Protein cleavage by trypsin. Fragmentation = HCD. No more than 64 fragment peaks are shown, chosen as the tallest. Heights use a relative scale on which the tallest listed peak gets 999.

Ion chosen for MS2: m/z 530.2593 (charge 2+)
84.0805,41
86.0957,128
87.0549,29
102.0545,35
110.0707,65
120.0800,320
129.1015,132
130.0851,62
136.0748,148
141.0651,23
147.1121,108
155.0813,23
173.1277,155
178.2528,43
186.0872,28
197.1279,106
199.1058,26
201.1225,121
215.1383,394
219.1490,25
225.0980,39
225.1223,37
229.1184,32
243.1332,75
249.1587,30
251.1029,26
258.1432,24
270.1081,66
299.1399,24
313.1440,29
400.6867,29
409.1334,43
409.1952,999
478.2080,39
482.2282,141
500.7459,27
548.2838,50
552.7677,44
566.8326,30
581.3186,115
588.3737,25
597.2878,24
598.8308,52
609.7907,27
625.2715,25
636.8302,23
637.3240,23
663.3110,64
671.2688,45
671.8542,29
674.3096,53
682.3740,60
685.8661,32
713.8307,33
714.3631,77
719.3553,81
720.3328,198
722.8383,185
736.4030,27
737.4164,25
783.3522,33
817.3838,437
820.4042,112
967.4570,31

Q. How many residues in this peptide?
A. The peptide is 9 residues long.

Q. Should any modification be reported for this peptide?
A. Nope.

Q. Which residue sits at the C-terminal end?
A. Lysine (K)

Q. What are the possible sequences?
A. ELPGDSWQK (high, 99%)

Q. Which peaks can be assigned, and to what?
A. 84.0805 [imm(K-NH3)], 86.0957 [imm(L/I)], 102.0545 [a1], 129.1015 [y1-H2O], 130.0851 [y1-NH3], 147.1121 [y1], 155.0813 [internal PG], 215.1383 [a2], 225.1223 [b2-H2O], 243.1332 [b2], 258.1432 [y2-NH3], 270.1081 [internal PGD], 400.6867 [y7-NH3²⁺], 409.1952 [y7²⁺], 548.2838 [y4], 663.3110 [y5], 720.3328 [y6], 817.3838 [y7]

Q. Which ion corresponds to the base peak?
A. The ion y7²⁺ accounts for m/z 409.1952: the last 7 residues (PGDSWQK), charge 2+.

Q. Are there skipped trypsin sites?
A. Count: 0.

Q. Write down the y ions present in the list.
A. y1, y4, y5, y6 and y7.

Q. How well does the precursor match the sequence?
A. Compared with the calculated m/z (530.2589), the error amounts to +0.7 ppm.